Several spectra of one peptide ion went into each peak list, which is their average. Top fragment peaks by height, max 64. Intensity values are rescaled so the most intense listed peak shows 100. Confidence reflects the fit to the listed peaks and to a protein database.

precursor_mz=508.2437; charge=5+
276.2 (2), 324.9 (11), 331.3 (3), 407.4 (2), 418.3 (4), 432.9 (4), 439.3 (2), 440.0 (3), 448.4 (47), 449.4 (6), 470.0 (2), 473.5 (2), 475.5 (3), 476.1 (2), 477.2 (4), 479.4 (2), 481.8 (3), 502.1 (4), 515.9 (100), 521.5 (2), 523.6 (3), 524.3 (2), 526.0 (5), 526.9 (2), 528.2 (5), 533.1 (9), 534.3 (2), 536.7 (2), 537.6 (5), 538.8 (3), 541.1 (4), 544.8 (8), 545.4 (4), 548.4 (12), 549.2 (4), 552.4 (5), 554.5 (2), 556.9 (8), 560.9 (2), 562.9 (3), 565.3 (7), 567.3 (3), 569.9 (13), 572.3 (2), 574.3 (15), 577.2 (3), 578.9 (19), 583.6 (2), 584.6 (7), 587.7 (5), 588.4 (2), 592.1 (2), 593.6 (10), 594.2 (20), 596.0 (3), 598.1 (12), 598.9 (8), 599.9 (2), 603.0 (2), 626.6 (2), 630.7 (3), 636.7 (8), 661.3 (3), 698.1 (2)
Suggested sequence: RHTRDSEAQRLPDS[+79.9663]FKDSPSK (strong); RHTRDS[+79.9663]EAQRLPDSFKDSPSK (very weak)
The site of the modification is ambiguous.
Modifications: phosphorylation on S14
Chemical formula: C102H166N35O39P
Share of listed intensity explained: 8%
Bond coverage: 4 of 20
Ion assignments for the leading candidate: 418.3 [y4], 533.1 [y5], 661.3 [y6], 594.2 [y10²⁺]

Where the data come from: The sample is from Plasmodium falciparum. The technique used to fragment the peptides was CID. Fragment masses are of low resolution, good to about 0.5 m/z.